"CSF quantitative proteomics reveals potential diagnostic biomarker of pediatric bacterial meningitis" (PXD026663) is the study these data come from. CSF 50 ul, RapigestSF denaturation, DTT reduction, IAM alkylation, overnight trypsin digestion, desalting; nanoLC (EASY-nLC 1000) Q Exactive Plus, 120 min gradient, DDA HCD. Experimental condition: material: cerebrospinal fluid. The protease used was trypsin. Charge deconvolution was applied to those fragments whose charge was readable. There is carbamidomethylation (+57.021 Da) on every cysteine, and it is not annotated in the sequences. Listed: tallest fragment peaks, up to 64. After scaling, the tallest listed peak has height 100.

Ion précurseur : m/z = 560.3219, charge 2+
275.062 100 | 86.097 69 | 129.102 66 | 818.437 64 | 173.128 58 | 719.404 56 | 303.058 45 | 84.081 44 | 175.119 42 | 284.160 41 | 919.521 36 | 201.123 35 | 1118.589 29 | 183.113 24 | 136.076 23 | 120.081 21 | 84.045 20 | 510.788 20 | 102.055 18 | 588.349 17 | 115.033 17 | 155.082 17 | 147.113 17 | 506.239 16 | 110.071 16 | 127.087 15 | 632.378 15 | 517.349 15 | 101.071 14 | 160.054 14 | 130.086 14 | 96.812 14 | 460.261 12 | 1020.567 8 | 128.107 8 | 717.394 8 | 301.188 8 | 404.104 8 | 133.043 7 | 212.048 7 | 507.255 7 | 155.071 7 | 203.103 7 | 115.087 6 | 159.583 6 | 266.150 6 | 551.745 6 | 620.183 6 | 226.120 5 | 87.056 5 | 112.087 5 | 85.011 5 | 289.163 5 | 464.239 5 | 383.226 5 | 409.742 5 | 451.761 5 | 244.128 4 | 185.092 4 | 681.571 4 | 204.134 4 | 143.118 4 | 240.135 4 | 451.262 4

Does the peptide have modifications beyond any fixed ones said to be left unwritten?
Modifications to report: none.

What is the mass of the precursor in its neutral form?
From (m/z − 1.00728) × 2 we get 1118.629 Da.

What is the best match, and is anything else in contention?
VTTVSDLTKR
ID confidence: very high, 99%

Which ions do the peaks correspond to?
m/z 86.097: imm. L/I
m/z 173.128: a2+
m/z 719.404: y6+
m/z 84.081: imm. K-NH3
m/z 175.119: y1+
m/z 284.160: b3-H2O+
m/z 919.521: y8+
m/z 201.123: b2+
m/z 183.113: b2-H2O+
m/z 510.788: y9++
m/z 632.378: y5+
m/z 517.349: y4+
m/z 460.261: y8++
m/z 1020.567: y9+
m/z 112.087: imm. R-NH3
m/z 383.226: b4-H2O+
m/z 409.742: y7++
m/z 451.761: y8-H2O++ isotope
m/z 451.262: y8-H2O++